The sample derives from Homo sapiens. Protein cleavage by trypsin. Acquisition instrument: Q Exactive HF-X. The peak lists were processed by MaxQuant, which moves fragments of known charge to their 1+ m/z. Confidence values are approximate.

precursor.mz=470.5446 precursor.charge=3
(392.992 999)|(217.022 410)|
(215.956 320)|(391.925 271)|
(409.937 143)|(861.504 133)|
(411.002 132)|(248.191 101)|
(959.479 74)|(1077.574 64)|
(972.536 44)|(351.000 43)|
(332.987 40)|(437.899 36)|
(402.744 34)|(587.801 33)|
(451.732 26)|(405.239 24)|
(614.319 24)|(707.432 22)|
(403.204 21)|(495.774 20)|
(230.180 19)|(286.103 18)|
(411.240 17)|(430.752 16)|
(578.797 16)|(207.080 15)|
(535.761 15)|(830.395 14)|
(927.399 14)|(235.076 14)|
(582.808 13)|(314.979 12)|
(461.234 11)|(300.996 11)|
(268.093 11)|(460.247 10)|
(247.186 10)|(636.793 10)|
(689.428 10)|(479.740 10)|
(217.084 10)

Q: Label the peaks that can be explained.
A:
mz,ion
248.191,y2 +PK(+4.03)
403.204,y6^2+
451.732,y7^2+ +P
959.479,y8 +G
235.076,b2 +M(+15.99)S
230.180,y2-H2O
707.432,y6-H3PO4
402.744,y7-H3PO4^2+
861.504,y8-H3PO4
495.774,y9-H3PO4^2+
535.761,y9-H2O^2+
1077.574,y10-H3PO4
582.808,y11-H3PO4^2+
207.080,a2

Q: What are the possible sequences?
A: {"M(+15.99)SSEGPPR(+6.02)MS(+79.97)PK(+4.03)": 0.99}